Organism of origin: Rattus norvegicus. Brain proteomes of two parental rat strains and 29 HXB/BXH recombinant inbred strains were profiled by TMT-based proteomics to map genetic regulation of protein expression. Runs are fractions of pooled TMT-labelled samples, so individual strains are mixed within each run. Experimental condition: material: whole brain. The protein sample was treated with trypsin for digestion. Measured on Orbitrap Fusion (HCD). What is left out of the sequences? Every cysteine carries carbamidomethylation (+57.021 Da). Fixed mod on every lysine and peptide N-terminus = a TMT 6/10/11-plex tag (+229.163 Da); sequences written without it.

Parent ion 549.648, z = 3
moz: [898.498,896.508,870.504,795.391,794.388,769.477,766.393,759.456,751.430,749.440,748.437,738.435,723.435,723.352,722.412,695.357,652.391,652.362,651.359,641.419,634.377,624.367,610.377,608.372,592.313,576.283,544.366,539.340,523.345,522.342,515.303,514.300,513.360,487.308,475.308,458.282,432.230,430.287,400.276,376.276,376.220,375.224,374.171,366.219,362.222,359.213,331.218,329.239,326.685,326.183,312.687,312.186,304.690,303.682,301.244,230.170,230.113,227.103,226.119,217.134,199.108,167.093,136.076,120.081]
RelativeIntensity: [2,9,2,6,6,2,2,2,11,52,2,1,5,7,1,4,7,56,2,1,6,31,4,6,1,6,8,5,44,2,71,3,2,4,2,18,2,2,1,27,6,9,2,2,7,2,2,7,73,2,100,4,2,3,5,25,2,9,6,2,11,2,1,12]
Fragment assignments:
y1: 376.276
y2: 523.345
y3: 652.391
y4: 749.440
y4++: 375.224
y5: 896.508
b1: 329.239
b2: 458.282
b3: 515.303
b4: 652.362
b4++: 326.685
b5: 751.430
b5++: 376.220
b6: 898.498
y3-H2O: 634.377
y4-H2O++: 366.219
a1: 301.244
a2: 430.287
a3: 487.308
a4: 624.367
a5: 723.435
a6: 870.504
internal PE-CO: 199.108
internal PE: 227.103
internal FPE: 374.171
F immonium: 120.081
intact tag: 230.170
Likeliest peptide: VEGHVFPEFK (confident, 99%)
Modified residues: only the fixed ones
Formula: C73[13C]8H121N15[15N]2O19
Monoisotopic mass: 1645.9234 Da
Bonds covered: 9 of 9
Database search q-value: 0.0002
Protein match: Hepatocyte growth factor-regulated tyrosine kinase substrate (Hgs, Q9JJ50)
Location: 137-146
Species: Rattus norvegicus
Neutral mass: 1645.922 Da